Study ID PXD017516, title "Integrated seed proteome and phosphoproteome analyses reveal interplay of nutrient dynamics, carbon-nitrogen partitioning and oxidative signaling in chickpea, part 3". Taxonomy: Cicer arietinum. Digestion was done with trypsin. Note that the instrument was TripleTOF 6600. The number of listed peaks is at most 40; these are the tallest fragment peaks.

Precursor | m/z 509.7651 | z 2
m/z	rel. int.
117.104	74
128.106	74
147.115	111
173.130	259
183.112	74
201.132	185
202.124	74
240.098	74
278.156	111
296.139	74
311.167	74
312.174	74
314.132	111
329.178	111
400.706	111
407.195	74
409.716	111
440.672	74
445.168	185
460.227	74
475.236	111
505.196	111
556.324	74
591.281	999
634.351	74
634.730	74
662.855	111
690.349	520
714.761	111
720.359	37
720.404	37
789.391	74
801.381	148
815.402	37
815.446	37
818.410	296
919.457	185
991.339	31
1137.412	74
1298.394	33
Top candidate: VTQVPSEMK
Confidence: high
Chemical formula: C43H75N11O15S; Precursor mass error: -0.8 ppm; Share of listed intensity explained: 63%; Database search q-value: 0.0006; Source protein: 2-methylene-furan-3-one reductase-like (LOC101488474, A0A1S2YTT5); Protein's organism: Cicer arietinum; Stretches of unproven order: P5-S6
Peak annotations: 591.281 is y(5), 690.349 is y(6), 818.410 is y(7), 173.130 is a(2), 919.457 is y(8), 801.381 is y(7)-NH3, 147.115 is y(1), 278.156 is y(2), 314.132 is internal-PSE, 329.178 is b(3), 400.706 is y(7)-H2O++, 183.112 is b(2)-H2O, 296.139 is y(5)++, 311.167 is b(3)-H2O, 407.195 is y(3), 460.227 is y(8)++